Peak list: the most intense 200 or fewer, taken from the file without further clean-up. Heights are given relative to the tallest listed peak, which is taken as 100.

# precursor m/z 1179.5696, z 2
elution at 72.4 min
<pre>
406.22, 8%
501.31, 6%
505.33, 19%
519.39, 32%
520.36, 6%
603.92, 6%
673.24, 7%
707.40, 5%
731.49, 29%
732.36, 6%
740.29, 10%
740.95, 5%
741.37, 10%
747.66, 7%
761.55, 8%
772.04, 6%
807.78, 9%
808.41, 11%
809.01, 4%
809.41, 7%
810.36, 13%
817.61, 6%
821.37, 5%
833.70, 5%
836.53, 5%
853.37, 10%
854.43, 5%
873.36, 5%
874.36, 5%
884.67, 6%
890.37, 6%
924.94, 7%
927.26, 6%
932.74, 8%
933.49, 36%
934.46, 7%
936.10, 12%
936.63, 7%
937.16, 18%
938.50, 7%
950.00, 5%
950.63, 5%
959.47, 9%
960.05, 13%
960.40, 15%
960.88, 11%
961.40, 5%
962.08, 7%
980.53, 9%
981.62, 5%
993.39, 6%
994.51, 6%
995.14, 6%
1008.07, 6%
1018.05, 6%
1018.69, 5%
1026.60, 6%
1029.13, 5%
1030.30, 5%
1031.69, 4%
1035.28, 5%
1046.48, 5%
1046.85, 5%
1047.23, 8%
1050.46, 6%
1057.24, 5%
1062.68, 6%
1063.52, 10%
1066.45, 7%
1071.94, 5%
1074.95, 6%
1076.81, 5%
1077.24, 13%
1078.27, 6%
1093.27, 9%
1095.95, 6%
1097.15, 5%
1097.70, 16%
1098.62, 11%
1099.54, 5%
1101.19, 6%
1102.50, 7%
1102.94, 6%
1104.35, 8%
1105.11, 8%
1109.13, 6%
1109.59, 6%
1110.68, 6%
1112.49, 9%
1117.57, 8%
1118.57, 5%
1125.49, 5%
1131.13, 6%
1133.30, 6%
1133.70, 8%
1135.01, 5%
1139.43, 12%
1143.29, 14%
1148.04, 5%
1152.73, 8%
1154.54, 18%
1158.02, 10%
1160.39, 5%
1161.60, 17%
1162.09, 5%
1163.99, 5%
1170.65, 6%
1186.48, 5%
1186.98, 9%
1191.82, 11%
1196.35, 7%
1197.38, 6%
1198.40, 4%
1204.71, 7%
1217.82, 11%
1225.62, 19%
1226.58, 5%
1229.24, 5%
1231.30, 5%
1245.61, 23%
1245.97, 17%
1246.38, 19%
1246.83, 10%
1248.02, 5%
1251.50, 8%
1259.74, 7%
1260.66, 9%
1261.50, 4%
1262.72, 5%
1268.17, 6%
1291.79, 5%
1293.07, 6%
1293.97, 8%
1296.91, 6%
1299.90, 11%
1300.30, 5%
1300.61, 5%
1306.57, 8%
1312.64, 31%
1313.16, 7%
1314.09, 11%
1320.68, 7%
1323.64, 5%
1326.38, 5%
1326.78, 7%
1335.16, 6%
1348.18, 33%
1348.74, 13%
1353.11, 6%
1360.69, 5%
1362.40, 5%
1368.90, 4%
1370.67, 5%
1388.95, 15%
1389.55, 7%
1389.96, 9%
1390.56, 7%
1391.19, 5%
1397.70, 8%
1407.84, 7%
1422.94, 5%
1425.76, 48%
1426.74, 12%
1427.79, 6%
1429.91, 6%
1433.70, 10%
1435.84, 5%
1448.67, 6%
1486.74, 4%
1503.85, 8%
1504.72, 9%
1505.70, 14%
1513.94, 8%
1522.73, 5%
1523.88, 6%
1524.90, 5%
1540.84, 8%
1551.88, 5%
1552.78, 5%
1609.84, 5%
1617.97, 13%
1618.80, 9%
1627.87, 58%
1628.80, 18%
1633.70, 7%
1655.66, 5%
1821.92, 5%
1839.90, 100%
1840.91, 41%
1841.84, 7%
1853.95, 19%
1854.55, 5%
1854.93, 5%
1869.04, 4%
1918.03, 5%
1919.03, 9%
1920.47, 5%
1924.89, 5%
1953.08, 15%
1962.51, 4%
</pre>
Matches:
1. (tmtpro)-TIPDSDISASSSWSDSTAAR 99%
Modifications: a TMTpro tag on the N-terminus
Elemental formula: C92[13C]7H157N25[15N]2O39
Theoretical neutral mass: 2357.1308 Da
Error: -2.6 ppm
Intensity explained: 32%
Observed mass: 2357.125 Da
Order taken from the database: P3-D4, S12-W13, S14-D15, S16-R20
Explained peaks:
- 505.33: y5
- 707.40: y7
- 980.53: y9
- 1154.54: y11
- 1225.62: y12
- 1312.64: y13
- 1425.76: y14
- 1540.84: y15
- 1627.87: y16
- 1839.90: y18
- 1953.08: y19
- 519.39: b2
- 731.49: b4
- 933.49: b6
- 1133.70: b8
- 1204.71: b9
- 1291.79: b10
- 1853.95: b15
- 1522.73: y15-H2O
- 1609.84: y16-H2O
- 1821.92: y18-H2O
- 501.31: b2-H2O
- 1018.69: a7
- 520.36: b2 isotope
- 732.36: b4 isotope
- 934.46: b6 isotope
- 981.62: y9 isotope
- 1226.58: y12 isotope
- 1426.74: y14 isotope
- 1628.80: y16 isotope
- 1840.91: y18 isotope

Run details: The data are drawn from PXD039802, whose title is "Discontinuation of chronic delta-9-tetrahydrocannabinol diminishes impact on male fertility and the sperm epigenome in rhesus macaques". The biological source of the sample is Macaca mulatta. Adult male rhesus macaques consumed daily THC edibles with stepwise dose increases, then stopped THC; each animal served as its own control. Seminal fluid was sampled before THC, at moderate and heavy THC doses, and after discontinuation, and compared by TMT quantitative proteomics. Experimental condition: run type: fraction series; material: seminal fluid; mixed conditions: pre-THC, moderate THC, heavy THC and post-discontinuation samples plus pooled reference. The enzyme used for digestion was trypsin. MS/MS acquired on Orbitrap Fusion. Expect fragment mass errors of up to 0.5 m/z.